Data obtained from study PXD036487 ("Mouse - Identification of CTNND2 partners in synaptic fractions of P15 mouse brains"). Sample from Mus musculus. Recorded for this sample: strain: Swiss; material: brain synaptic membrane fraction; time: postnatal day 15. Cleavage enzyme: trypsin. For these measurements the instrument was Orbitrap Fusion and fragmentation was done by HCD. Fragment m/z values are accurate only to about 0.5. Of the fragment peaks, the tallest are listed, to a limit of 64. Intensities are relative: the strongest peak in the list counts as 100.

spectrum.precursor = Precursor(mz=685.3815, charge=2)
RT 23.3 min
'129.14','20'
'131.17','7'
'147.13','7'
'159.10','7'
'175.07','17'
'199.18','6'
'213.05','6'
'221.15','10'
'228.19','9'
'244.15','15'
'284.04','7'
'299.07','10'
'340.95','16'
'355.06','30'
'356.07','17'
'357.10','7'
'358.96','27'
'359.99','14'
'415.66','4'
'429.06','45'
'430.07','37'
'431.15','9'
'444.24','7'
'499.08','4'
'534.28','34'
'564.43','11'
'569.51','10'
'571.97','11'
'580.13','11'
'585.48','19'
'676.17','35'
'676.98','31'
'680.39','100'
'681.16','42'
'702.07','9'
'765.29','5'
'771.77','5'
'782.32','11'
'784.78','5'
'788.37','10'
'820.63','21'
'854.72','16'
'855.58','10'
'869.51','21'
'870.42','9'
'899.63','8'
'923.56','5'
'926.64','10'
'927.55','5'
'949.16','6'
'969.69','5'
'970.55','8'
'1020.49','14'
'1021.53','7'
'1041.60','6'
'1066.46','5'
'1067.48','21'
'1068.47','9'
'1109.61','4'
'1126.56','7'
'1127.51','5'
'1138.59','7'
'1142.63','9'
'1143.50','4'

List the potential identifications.
KVTDFEHRIPK (98%)

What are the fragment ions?
429.06: b7^2+ | 676.17: p-18^2+ | 129.14: y1-18 | 244.15: y2 | 571.97: y9^2+ | 926.64: y7 | 228.19: b2 | 1142.63: y9 | 147.13: y1 | 444.24: b4 | 1126.56: b9 | 1041.60: y8 | 1127.51: b9 M+1 | 927.55: y7 M+1 | 1109.61: b9-17 | 1143.50: y9 M+1

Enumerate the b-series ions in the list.
b2, b4, b7 and b9.

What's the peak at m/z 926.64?
m/z 926.64 is identified as y7, representing the last 7 residues (FEHRIPK), charge 1+.